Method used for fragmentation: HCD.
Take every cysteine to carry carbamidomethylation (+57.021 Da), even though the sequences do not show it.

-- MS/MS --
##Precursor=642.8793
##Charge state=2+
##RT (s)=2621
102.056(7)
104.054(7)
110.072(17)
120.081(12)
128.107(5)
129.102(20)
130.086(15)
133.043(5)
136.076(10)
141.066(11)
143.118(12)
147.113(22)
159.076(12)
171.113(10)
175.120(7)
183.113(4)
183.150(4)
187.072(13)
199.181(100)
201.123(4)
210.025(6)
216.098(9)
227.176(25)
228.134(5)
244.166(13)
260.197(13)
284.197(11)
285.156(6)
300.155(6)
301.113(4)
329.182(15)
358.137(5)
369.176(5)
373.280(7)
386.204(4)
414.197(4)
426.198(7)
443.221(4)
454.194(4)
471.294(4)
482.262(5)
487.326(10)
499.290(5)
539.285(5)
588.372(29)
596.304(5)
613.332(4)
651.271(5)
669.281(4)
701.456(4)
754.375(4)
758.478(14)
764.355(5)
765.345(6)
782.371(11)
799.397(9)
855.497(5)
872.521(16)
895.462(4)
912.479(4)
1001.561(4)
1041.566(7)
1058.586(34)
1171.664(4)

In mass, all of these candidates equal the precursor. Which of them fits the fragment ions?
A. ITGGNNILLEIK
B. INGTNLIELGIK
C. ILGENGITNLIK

C fits best. Tally of matched b and y ions: 5 for A, 7 for B and 14 for C.

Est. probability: 99%
Identified fragments:
  102.056 Imm-E
  129.102 y1-18
  130.086 y1-17
  143.118 LG-28 internal
  147.113 y1
  159.076 GE-28 internal
  171.113 LG internal
  187.072 GE internal
  199.181 a2
  216.098 TN internal
  227.176 b2
  228.134 NL internal
  260.197 y2
  284.197 b3
  285.156 NGI internal
  300.155 LGE internal
  301.113 GEN internal
  329.182 ITN internal
  358.137 GENG internal
  373.280 y3
  386.204 NGIT internal
  414.197 LGEN internal
  487.326 y4
  588.372 y5
  701.456 y6
  758.478 y7
  855.497 y8-17
  872.521 y8
  912.479 b9
  1001.561 y9
  1041.566 y10-17
  1058.586 y10
  1171.664 y11